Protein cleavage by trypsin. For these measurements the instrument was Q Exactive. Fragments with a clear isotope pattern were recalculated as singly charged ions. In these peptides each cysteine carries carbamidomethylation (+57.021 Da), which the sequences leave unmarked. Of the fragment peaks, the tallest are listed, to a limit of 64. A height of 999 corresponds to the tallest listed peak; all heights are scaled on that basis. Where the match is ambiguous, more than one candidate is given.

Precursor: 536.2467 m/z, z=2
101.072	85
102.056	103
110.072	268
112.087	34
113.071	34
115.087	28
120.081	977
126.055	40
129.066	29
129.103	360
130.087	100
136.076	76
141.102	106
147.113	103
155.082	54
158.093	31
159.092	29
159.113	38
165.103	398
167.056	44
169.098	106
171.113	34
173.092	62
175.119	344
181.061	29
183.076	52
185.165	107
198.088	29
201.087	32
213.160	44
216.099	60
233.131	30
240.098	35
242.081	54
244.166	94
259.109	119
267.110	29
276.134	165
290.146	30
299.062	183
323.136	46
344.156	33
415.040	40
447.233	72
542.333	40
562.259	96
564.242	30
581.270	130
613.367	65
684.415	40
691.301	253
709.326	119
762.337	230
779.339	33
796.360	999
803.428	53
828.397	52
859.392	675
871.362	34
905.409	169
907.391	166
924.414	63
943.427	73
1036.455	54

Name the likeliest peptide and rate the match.
- FQSQQYDR	almost certain, 99%

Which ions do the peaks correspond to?
y6 = 796.360, immonium F = 120.081, y1 = 175.119, y7-NH3 = 907.391, b2 = 276.134, y4 = 581.270, b2-NH3 = 259.109, y5 = 709.326, immonium Q = 101.072, immonium Y = 136.076, y7 = 924.414, internal QS = 216.099, immonium R-NH3 = 112.087, y6-NH3 = 779.339, internal QSQ = 344.156, y1-NH3 = 158.093, y2 = 290.146, y4-NH3 = 564.242, internal QS-H2O = 198.088

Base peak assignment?
The ion at m/z 796.360 is y6, corresponding to the last 6 residues (SQQYDR), charge 1+.

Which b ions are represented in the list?
b2.